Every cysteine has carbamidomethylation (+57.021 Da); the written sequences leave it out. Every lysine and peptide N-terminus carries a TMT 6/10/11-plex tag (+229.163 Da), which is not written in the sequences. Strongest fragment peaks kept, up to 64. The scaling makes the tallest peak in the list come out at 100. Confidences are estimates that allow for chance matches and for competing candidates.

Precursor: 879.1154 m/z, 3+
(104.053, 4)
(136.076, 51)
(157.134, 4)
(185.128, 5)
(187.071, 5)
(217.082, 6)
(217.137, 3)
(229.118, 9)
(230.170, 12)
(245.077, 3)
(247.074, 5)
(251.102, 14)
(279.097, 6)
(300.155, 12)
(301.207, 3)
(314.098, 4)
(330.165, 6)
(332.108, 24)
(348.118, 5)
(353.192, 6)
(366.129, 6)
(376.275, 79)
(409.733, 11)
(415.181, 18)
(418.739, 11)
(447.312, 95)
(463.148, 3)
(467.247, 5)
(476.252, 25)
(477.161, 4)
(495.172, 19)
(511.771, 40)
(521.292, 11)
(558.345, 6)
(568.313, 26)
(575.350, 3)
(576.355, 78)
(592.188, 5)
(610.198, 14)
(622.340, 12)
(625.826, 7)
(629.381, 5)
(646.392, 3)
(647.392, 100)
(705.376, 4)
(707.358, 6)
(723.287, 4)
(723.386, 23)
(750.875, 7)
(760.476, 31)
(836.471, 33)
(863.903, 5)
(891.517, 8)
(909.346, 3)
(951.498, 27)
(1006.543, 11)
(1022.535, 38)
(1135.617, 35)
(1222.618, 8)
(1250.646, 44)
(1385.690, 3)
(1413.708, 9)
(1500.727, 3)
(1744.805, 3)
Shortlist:
  AGYTTIDALDYSEDMLAEAK, probability 99%
Chemical formula: C110[13C]8H185N23[15N]2O40S
Bond coverage: 18 of 19
Neutral mass: 2634.324 Da
Order not fixed by the main ion series: G2-Y3
Interpreted peaks:
  104.053 immonium M
  136.076 immonium Y
  157.134 int. AL-CO
  185.128 int. AL
  187.071 int. DA
  217.082 int. SE
  229.118 int. ID
  230.170 whole tag
  245.077 int. ED
  247.074 int. DM
  251.102 int. YS
  279.097 int. DY
  300.155 int. IDA
  301.207 b1
  314.098 int. SED-H2O
  330.165 int. TID
  332.108 int. SED
  348.118 int. DYS-H2O
  366.129 int. DYS
  376.275 y1
  415.181 int. DALD
  447.312 y2
  463.148 int. SEDM
  495.172 int. DYSE
  521.292 b3
  558.345 y3-H2O
  576.355 y3
  622.340 b4
  629.381 y4-H2O
  647.392 y4
  705.376 b5-H2O
  723.386 b5
  760.476 y5
  836.471 b6
  891.517 y6
  951.498 b7
  1006.543 y7
  1022.535 b8
  1135.617 b9
  1222.618 y9
  1250.646 b10
  1385.690 y10
  1413.708 b11
  1500.727 b12
  1744.805 b14

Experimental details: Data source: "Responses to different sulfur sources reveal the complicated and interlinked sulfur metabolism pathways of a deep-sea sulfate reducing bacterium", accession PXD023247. Sample source (organism): Oceanidesulfovibrio marinus. Sample conditions: run type: fraction series; strain: CS1; material: cells. Protease for the digest: trypsin. Measured on Q Exactive Plus (HCD).